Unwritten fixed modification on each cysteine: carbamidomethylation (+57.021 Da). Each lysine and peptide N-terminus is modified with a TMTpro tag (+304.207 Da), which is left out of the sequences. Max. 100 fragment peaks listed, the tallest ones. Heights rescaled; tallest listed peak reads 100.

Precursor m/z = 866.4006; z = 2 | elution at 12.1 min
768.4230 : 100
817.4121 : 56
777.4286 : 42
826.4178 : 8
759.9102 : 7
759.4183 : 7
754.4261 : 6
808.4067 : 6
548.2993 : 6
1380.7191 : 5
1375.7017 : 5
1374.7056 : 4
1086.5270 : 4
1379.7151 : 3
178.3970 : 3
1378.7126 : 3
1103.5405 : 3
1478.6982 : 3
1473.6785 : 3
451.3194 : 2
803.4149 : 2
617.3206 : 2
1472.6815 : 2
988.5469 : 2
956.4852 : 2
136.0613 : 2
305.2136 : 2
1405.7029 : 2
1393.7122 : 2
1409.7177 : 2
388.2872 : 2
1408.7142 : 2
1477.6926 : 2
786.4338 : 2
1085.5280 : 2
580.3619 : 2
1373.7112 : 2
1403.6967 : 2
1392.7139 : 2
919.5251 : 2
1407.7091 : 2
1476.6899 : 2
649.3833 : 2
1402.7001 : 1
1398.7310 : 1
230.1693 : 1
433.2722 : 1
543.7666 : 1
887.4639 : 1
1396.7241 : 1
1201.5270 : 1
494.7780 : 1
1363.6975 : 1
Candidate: QDS[+79.9663]NRS[+79.9663]EK
Posterior probability: 99%
Other candidates: none close
Mods: phosphorylation on S3 and phosphorylation on S6 | Molecular formula: C52[13C]14H114N16[15N]4O29P2 | Monoisotopic mass: 1730.7887 Da | Explained intensity: 25% | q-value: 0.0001 | Protein's organism: Homo sapiens | Residues the ladder does not order: S3-S6
Interpreted peaks:
- precursor-H3PO4^2, 817.4121
- b2, 548.2993
- y6-H3PO4, 1086.5270
- y1, 451.3194
- b3-H3PO4, 617.3206
- tag ion, 305.2136
- y2, 580.3619
- y5-H3PO4, 919.5251
- y3-H3PO4, 649.3833
- b1, 433.2722
- y6-H3PO4^2, 543.7666
- b5-H3PO4, 887.4639

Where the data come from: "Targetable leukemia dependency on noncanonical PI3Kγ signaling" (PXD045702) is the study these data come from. Taxon: Homo sapiens. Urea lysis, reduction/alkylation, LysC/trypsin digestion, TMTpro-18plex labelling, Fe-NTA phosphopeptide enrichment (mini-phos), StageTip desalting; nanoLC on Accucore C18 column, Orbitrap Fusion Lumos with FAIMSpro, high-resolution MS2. Experimental condition: extract: phosphopeptide enrichment (Fe-NTA). Digestion: trypsin. Note that the data were acquired on Orbitrap Fusion Lumos with HCD fragmentation.